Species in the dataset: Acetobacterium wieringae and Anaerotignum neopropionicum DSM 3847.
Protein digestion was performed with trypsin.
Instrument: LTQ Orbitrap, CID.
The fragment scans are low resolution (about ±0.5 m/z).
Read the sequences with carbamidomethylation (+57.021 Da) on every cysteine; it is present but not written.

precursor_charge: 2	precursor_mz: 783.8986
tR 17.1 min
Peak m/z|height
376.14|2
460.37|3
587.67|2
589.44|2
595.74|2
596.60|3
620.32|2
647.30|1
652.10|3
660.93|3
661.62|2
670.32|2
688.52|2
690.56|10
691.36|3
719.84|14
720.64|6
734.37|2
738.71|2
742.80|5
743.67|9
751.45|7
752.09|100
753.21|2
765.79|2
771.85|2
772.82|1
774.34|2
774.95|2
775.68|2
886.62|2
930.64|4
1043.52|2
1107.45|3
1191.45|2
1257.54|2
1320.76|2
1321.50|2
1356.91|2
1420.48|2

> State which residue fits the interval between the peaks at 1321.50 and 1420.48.
The separation is 98.98, consistent with valine (V) at residue mass 99.07.

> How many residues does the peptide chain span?
Length: 14 residues.

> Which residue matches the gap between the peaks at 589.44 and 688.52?
That is a gap of 99.08, so it matches valine (V) (residue mass 99.07).

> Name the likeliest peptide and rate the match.
M[Oxidation]VENM[Oxidation]GGKVETIVK, 99%

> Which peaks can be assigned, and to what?
751.45: b7 | 930.64: y9 | 660.93: y12^2 | 596.60: y11^2 | 1107.45: b10 | 460.37: y4 | 1191.45: b11-17 | 589.44: y5 | 1420.48: b13 | 774.95: parent-18^2 | 1321.50: b12 | 688.52: y6